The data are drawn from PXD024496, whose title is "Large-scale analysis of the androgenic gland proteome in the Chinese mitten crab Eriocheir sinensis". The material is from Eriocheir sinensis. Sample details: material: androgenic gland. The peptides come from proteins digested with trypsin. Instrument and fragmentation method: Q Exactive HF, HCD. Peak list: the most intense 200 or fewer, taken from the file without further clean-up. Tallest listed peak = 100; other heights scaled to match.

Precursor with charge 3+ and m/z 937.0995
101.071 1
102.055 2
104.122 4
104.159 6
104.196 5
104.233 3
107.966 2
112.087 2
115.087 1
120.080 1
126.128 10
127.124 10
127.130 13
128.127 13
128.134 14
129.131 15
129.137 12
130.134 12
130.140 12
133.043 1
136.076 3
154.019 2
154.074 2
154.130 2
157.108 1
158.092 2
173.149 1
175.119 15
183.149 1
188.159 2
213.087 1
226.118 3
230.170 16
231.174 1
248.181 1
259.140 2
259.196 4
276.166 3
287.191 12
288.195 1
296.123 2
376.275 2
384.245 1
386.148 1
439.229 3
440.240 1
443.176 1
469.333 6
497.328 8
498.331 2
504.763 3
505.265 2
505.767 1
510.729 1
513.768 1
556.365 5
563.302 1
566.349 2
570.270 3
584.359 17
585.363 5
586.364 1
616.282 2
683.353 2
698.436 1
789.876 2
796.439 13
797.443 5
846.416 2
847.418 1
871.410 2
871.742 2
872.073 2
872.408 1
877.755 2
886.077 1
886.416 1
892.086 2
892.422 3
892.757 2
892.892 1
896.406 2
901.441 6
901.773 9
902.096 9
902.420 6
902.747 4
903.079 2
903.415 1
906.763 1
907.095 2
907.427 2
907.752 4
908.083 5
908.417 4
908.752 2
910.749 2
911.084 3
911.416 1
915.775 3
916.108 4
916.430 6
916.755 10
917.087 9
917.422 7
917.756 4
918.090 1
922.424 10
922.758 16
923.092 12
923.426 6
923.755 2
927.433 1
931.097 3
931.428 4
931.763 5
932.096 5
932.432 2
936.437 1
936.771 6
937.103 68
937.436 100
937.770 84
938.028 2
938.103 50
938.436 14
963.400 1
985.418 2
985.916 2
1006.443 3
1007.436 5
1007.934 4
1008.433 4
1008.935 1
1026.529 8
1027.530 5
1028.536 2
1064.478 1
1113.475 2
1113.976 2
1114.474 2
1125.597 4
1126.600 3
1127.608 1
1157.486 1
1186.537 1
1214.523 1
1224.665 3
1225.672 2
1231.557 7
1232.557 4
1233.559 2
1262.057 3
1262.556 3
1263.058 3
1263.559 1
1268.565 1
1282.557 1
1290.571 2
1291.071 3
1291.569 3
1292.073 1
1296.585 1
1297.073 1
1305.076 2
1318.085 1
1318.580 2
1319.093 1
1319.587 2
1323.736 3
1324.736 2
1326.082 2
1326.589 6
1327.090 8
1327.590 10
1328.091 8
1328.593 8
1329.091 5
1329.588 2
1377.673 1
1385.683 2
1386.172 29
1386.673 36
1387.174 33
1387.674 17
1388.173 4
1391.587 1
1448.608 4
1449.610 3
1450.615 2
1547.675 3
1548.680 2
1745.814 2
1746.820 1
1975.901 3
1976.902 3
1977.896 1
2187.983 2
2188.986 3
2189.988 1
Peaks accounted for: Q immonium = 101.071; R-NH3 immonium = 112.087; reporter ion = 126.128; reporter ion = 127.124; reporter ion = 127.130; reporter ion = 128.127; reporter ion = 128.134; reporter ion = 129.131; reporter ion = 129.137; reporter ion = 130.134; reporter ion = 130.140; C(cam) immonium = 133.043; Y immonium = 136.076; y1-H2O = 157.108; y1-NH3 = 158.092; y1 = 175.119; cleaved tag = 230.170; cleaved tag isotope = 231.174; y2-NH3 = 259.140; a1 = 259.196; y2 = 276.166; b1 = 287.191; b1 isotope = 288.195; b2 = 384.245; int(C(+57.02)PQ) = 386.148; y3 = 439.229; a3 = 469.333; b3 = 497.328; b3 isotope = 498.331; a4 = 556.365; b4-H2O = 566.349; y4 = 570.270; b4 = 584.359; b4 isotope = 585.363; b4 2nd isotope = 586.364; y9 2+ = 616.282; y5 = 683.353; b6 = 796.439; b6 isotope = 797.443; y6 = 846.416; y6 isotope = 847.418; precursor-H2O 3+ = 931.097; precursor-H2O 3+ isotope = 931.428; precursor-H2O 3+ 2nd isotope = 931.763; precursor-H2O 3+ 3rd isotope = 932.096; precursor 3+ = 937.103; precursor 3+ isotope = 937.436; precursor 3+ 2nd isotope = 937.770; precursor 3+ 3rd isotope = 938.103; y7 = 1006.443; y16 2+ = 1007.436; y16 2+ isotope = 1007.934; y16 2+ 2nd isotope = 1008.433; y16 2+ 3rd isotope = 1008.935; b8 = 1064.478; y18 2+ = 1113.475; y18 2+ isotope = 1113.976; y18 2+ 2nd isotope = 1114.474; y9-NH3 = 1214.523; y9 = 1231.557; y9 isotope = 1232.557; y9 2nd isotope = 1233.559; y21 2+ = 1262.057; y21 2+ isotope = 1262.556; y21 2+ 2nd isotope = 1263.058; y21 2+ 3rd isotope = 1263.559; y10 = 1391.587; y11 = 1448.608; y11 isotope = 1449.610; y11 2nd isotope = 1450.615; y12 = 1547.675; y12 isotope = 1548.680; y14 = 1745.814; y14 isotope = 1746.820
Rank 1: (+229.16)-GPLSPDTEVVVGC(+57.02)PQC(+57.02)YLMYTR with a calcium ion in place of two protons (+37.947 Da); the site is not settled, 90%
Protein match: Triosephosphate isomerase (E2IQA7) | Neutral mass: 2808.277 Da